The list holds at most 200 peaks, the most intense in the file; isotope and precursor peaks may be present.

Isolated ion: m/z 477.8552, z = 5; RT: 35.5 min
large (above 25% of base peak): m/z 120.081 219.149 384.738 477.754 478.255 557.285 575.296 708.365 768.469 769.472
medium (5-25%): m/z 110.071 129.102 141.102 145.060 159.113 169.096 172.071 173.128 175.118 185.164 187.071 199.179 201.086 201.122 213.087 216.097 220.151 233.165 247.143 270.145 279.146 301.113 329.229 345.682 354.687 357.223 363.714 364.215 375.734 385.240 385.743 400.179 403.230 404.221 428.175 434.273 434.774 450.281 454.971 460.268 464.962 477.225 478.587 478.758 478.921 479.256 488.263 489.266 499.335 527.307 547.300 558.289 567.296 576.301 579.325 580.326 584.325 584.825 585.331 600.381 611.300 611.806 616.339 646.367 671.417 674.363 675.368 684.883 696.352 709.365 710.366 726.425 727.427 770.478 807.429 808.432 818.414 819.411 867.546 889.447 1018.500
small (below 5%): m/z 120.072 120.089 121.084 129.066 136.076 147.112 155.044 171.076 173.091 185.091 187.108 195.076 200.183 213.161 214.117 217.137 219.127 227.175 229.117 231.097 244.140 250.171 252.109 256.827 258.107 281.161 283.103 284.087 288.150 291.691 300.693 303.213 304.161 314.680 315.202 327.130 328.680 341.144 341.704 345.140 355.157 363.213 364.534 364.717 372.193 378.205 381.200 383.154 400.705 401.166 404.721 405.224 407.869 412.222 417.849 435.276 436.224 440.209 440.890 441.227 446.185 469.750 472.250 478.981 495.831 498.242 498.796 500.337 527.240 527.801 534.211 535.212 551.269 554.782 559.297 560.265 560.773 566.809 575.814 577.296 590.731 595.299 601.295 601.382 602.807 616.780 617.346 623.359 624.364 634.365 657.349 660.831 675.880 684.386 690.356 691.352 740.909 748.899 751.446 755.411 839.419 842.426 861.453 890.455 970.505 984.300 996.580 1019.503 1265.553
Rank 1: RSLMSVSGAETVNGEVPATPVKR (secure, 99%)
Mods: none; Explained intensity: 52%; Measured neutral mass: 2384.240 Da
Interpreted peaks:
175.118 y1+
303.213 y2+
499.335 y4+
250.171 y4++
600.381 y5+
300.693 y5++
671.417 y6+
768.469 y7+
384.738 y7++
256.827 y7+++
867.546 y8+
434.273 y8++
996.580 y9+
498.796 y9++
527.307 y10++
584.325 y11++
684.386 y13++
748.899 y14++
244.140 b2+
357.223 b3+
488.263 b4+
575.296 b5+
288.150 b5++
674.363 b6+
381.200 b7++
818.414 b8+
889.447 b9+
1018.500 b10+
291.691 y5-H2O++
751.446 y7-NH3+
375.734 y7-H2O++
575.814 y11-NH3++
557.285 b5-H2O+
279.146 b5-H2O++
328.680 b6-H2O++
372.193 b7-H2O++
400.705 b8-H2O++
436.224 b9-H2O++
551.269 b11-H2O++
601.295 b12-NH3++
329.229 a3+
460.268 a4+
547.300 a5+
646.367 a6+
861.453 a9+
129.066 GA internal
141.102 PA-CO internal
145.060 SG internal
159.113 SV-CO internal
169.096 PA internal
172.071 NG internal
173.091 AT internal
173.128 SL-CO internal
187.071 GE internal
187.108 SV internal
201.086 AE internal
201.122 SL internal
213.087 ET-H2O internal
214.117 VN internal
216.097 SGA internal
229.117 EV internal
231.097 ET internal
258.107 GAE internal
270.145 PAT internal
283.103 NGE-H2O internal
301.113 NGE internal
345.140 SGAE internal
400.179 VNGE internal
385.240 y7++ isotope
385.743 y7++ 2nd isotope
434.774 y8++ isotope
435.276 y8++ 2nd isotope
489.266 b4+ isotope
500.337 y4+ isotope
558.289 b5-H2O+ isotope
559.297 b5-H2O+ 2nd isotope
576.301 b5+ isotope
584.825 y11++ isotope
585.331 y11++ 2nd isotope
601.382 y5+ isotope
675.368 b6+ isotope
769.472 y7+ isotope
770.478 y7+ 2nd isotope
819.411 b8+ isotope
890.455 b9+ isotope
1019.503 b10+ isotope

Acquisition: Biological source: Homo sapiens. Proteins were cut into peptides with trypsin. Fragmentation type: HCD.